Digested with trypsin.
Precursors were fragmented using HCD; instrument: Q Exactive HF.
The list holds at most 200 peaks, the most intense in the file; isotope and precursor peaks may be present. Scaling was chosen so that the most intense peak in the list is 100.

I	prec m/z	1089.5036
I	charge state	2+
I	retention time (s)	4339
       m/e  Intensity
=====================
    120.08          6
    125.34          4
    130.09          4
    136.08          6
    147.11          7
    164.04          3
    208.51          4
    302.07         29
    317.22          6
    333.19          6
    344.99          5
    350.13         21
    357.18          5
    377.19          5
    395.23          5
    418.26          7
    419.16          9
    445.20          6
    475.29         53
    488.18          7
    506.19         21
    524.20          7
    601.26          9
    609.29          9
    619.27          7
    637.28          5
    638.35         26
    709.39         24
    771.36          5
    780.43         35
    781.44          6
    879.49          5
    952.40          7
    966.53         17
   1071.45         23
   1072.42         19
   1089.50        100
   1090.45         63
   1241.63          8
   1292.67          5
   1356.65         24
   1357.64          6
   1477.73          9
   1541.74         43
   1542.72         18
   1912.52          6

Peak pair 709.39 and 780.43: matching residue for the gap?
Between the peaks lies a gap of 71.04, matching alanine (A), for which the residue mass is 71.04.

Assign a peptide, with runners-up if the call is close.
#1 FDSSSIGQDM[+15.9949]QSVAAYGTAVK 99%

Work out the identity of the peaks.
[(1089.50, "precursor(2+)"), (475.29, "y5"), (1541.74, "y15"), (780.43, "y8"), (638.35, "y6"), (1356.65, "y13"), (709.39, "y7"), (506.19, "b5-H2O"), (350.13, "b3"), (966.53, "y10"), (1477.73, "y15-CH4SO"), (609.29, "a6"), (419.16, "b4-H2O"), (1241.63, "y12"), (524.20, "b5"), (147.11, "y1"), (619.27, "b6-H2O"), (418.26, "y4"), (120.08, "immonium F"), (1357.64, "y13+i"), (136.08, "immonium Y"), (317.22, "y3"), (879.49, "y9"), (637.28, "b6"), (130.09, "y1-NH3")]

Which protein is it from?
UPF0145 protein BSQ49_10465 (BSQ49_10465, A0A3Q8CD68, Liquorilactobacillus hordei), residues 84 to 104.

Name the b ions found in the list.
b3, b5 and b6.

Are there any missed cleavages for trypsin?
Zero.

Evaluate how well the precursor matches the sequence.
Calc. m/z 1089.5046, error -0.9 ppm.